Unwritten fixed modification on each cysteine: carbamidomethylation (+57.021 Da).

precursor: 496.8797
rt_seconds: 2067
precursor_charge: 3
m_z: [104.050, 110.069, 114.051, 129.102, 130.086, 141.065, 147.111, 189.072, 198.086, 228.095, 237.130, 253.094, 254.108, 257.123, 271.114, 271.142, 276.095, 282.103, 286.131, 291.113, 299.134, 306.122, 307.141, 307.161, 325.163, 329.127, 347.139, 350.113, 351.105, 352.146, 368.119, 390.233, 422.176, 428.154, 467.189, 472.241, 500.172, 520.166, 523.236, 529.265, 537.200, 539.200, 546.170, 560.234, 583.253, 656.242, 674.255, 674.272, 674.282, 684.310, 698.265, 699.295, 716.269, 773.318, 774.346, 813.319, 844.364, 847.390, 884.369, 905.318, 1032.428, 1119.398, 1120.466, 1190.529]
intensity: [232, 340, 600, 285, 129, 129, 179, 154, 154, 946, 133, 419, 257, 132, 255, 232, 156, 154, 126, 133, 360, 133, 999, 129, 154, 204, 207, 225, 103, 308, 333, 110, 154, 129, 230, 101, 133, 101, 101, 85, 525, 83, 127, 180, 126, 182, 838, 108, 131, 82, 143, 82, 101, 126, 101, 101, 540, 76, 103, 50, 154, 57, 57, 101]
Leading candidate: [Acetyl]-ANAASGMAVHDDCK
Confidence: very high, 99%
Modified residues: acetylation on the N-terminus
Precursor error: +2.7 ppm
Share of listed intensity explained: 57%
Cleavages seen: 11 of 13
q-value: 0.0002
Residues the ladder does not order: A1-N2, G6-M7
Fragment ions: 147.111 [y1]; 307.141 [y2]; 422.176 [y3]; 537.200 [y4]; 674.255 [y5]; 773.318 [y6]; 844.364 [y7]; 1032.428 [y9]; 560.234 [y10^2]; 228.095 [b2]; 299.134 [b3]; 129.102 [y1-H2O]; 130.086 [y1-NH3]; 520.166 [y4-NH3]; 656.242 [y5-H2O]; 271.142 [a3]; 253.094 [HD internal]; 257.123 [NAA internal]; 347.139 [ASGM internal]; 368.119 [HDD internal]; 467.189 [VHDD internal]; 104.050 [Imm-M]; 110.069 [Imm-H]

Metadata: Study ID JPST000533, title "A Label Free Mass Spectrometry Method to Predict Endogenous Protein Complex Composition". Species of origin: Arabidopsis thaliana. Enzyme: trypsin.